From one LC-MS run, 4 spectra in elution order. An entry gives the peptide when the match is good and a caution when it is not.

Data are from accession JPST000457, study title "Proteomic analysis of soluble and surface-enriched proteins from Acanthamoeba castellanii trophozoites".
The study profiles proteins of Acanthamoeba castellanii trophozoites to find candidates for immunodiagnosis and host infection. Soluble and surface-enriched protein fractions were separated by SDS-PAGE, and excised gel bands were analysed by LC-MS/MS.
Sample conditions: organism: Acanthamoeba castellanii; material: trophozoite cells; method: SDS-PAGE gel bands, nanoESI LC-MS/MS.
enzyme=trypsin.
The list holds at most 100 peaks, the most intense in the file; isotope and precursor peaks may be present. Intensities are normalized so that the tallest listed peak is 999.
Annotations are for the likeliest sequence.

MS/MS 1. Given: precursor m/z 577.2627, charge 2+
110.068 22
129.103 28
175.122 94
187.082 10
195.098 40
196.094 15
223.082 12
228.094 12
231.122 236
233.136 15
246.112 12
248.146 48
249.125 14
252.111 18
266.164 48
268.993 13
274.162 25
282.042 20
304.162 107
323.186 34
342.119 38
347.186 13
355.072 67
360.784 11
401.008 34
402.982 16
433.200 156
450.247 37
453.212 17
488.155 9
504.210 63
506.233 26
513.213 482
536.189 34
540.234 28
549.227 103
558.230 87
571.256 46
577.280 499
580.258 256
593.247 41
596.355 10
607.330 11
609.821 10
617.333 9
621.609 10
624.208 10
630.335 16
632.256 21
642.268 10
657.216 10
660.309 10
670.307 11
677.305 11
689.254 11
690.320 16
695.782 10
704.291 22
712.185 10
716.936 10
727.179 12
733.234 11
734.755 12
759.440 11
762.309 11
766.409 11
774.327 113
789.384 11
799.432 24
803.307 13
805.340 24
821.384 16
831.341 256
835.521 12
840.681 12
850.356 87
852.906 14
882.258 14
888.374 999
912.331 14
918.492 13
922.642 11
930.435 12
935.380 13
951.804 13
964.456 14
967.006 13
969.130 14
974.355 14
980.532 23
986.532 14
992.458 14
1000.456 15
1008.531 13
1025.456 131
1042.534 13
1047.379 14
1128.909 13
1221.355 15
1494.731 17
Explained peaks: -
Best match: not identified

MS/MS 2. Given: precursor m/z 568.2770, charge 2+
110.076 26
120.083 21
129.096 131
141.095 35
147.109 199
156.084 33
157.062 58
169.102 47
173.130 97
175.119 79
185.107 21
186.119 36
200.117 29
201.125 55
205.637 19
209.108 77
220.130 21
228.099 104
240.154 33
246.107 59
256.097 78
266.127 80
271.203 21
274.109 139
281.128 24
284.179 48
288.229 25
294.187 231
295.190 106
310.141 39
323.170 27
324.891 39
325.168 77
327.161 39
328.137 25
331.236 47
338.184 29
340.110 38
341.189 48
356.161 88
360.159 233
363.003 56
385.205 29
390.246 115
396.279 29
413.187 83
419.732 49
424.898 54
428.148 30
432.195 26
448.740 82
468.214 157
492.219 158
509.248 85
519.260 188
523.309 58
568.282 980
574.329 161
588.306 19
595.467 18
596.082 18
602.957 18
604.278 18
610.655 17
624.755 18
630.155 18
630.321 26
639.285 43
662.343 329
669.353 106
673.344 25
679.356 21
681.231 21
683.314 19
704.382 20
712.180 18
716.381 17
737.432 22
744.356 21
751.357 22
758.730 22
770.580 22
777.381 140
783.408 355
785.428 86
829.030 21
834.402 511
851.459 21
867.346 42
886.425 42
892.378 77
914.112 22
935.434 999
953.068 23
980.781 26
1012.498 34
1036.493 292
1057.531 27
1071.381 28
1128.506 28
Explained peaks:
ion	m/z
a2	173.130
y1	175.119
b2	201.125
y5-NH3(2+)	323.170
b4-H2O	341.189
y3	390.246
prec(2+)	568.282
y5	662.343
y6	777.381
y7	834.402
y8	935.434
y9	1036.493
Best match: VTTGDE(+14.02)ESKR
Match confidence: 40%
Competing matches: VTTGDEE(+14.02)SKR (40%); VTTGD(+14.02)EESKR (5%)
The peaks do not settle the modification site.

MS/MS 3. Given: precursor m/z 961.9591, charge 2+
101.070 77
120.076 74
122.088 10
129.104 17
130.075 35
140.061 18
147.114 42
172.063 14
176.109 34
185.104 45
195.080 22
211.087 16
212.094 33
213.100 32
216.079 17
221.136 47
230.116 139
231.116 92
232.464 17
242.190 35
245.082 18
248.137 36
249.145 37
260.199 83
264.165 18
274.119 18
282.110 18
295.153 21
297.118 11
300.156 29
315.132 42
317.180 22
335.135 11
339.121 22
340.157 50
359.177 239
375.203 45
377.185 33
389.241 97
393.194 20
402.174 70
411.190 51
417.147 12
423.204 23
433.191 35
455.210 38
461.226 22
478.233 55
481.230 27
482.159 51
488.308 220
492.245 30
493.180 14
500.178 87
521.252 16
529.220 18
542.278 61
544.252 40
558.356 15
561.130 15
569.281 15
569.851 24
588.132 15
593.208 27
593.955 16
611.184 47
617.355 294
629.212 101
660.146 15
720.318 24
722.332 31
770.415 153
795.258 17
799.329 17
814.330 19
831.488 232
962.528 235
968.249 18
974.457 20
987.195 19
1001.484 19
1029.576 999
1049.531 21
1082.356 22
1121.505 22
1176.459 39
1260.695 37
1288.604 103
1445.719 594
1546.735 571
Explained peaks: -
Best match: not identified

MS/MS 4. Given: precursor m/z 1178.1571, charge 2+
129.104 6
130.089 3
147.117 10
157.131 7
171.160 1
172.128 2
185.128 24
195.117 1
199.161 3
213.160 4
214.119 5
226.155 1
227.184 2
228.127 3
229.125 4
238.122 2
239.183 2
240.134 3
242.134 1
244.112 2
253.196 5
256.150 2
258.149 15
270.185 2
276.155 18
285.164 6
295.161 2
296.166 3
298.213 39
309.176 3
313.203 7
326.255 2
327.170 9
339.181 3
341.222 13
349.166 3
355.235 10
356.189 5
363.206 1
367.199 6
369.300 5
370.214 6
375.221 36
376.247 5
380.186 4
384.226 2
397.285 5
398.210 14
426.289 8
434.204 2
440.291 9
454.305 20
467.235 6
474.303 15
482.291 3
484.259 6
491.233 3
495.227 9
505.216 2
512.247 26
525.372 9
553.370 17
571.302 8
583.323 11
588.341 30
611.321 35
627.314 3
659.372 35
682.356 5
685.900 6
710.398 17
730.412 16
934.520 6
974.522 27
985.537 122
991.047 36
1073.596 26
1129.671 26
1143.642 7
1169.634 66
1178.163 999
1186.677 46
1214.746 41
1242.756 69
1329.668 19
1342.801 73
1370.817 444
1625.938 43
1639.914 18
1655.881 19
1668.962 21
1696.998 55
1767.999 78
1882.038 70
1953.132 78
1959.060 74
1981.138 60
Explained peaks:
ion	m/z
y1-H2O	129.104
a2	157.131
b2	185.128
int NV	214.119
y2-H2O	258.149
y2	276.155
b3	298.213
y3	375.221
int ANVV	384.226
int ILIG	397.285
int GVYN	434.204
int PGTAAN	512.247
y5-NH3	571.302
y5	588.341
y6	659.372
b12(2+)	685.900
y7	730.412
y10	985.537
b19(2+)	991.047
b10	1129.671
prec-NH3(2+)	1169.634
prec(2+)	1178.163
a11	1214.746
b11	1242.756
b12	1370.817
b15	1625.938
a16	1668.962
b16	1696.998
b17	1767.999
b18	1882.038
a19	1953.132
b19	1981.138
Best match: AILIGVYNE(+14.02)K(+14.02)IQPGTAANVVEK
Match confidence: 80%
Competing matches: none